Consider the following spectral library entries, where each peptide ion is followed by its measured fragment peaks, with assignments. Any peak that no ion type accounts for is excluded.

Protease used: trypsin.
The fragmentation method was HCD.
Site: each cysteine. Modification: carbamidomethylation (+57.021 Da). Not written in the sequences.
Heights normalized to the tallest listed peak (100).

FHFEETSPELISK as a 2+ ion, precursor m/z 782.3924
216.136 5.3 y2-H2O
227.103 6.6 internal-PE
234.145 24.2 y2
257.140 22.2 a2
285.135 100.0 b2
340.188 7.9 internal-PEL
347.232 8.2 y3
414.187 2.5 b3-H2O
432.204 23.4 b3
453.271 2.7 internal-PELI
460.312 7.4 y4
540.305 2.6 internal-PELIS
561.249 5.9 b4
686.416 13.6 y6
690.288 6.5 b5
700.350 3.0 y12-NH3 2+
708.855 14.6 y12 2+
773.885 2.4 precursor-NH3 2+
791.336 3.8 b6
860.362 5.6 b7-H2O
874.494 6.6 y8
878.371 7.8 b7
957.400 4.3 b8-H2O
1003.535 7.0 y9
1104.461 13.7 b9
1114.557 3.1 y10-H2O
1132.571 17.8 y10
1189.551 3.5 a10
1217.548 8.8 b10
1279.645 44.9 y11
1330.629 3.2 b11
Posterior probability: 99%

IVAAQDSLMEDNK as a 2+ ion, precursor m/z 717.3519
171.112 6.3 internal-VA
185.165 100.0 a2
213.160 58.3 b2
244.094 5.6 internal-QD
261.156 21.6 y2
271.140 4.9 internal-AAQ
284.197 30.0 b3
315.128 5.6 internal-AQD
355.228 5.9 b4
376.185 12.5 y3
505.224 7.5 y4
636.266 22.1 y5
749.350 8.6 y6
836.383 19.2 y7
951.415 22.3 y8
1062.440 19.1 y9-NH3
1079.465 15.0 y9
1150.501 27.5 y10
1204.516 8.2 y11-NH3
1221.552 56.8 y11
Posterior probability: 99%

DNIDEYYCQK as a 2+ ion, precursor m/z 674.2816
147.112 32.7 y1
201.124 80.4 internal-ID-CO
202.083 17.1 a2
212.068 14.5 b2-H2O
213.051 13.0 b2-NH3
229.119 36.5 internal-ID
230.077 100.0 b2
258.146 13.8 y2-NH3
435.207 35.2 y3
598.271 24.5 y4
890.383 31.0 y6
1005.400 48.1 y7
Posterior probability: 99%

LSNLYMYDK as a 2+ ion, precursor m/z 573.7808
129.102 24.4 y1-H2O
130.086 12.2 y1-NH3
136.076 100.0 imm. Y
147.113 17.1 y1
173.129 12.1 a2
183.113 16.0 b2-H2O
201.124 21.8 b2
315.168 5.9 b3
425.204 8.5 y3
556.250 6.9 y4
719.309 7.5 y5
832.399 3.7 y6
946.437 5.4 y7
1033.477 7.5 y8
Posterior probability: 99%